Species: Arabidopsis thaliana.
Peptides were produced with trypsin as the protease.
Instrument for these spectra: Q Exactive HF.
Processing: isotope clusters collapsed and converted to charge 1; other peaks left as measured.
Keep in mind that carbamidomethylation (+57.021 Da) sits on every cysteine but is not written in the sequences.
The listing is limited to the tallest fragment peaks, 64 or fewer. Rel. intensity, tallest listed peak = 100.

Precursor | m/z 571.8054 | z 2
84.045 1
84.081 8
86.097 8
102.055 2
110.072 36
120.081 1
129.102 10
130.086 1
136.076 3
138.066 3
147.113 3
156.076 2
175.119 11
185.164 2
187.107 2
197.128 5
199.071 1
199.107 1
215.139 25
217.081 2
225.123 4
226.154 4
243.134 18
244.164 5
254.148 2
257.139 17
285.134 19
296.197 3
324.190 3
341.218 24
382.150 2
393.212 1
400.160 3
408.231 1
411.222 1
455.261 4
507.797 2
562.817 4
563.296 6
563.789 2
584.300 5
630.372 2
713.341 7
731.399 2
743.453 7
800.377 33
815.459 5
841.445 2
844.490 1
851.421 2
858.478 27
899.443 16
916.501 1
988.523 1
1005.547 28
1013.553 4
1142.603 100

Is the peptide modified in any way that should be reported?
No.

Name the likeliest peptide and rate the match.
HFDLNNVKR
Match confidence: 0.99
Other possibilities: none in contention

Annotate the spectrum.
84.08 (immonium K-NH3) | 86.10 (immonium L/I) | 110.07 (immonium H) | 120.08 (immonium F) | 175.12 (y1) | 257.14 (a2) | 285.13 (b2) | 382.15 (b3-H2O) | 400.16 (b3) | 563.30 (precursor-NH3++) | 630.37 (y5) | 743.45 (y6) | 841.45 (y7-NH3) | 858.48 (y7) | 988.52 (y8-NH3) | 1005.55 (y8) | 1142.60 (precursor)

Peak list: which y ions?
y1, y5, y6, y7 and y8.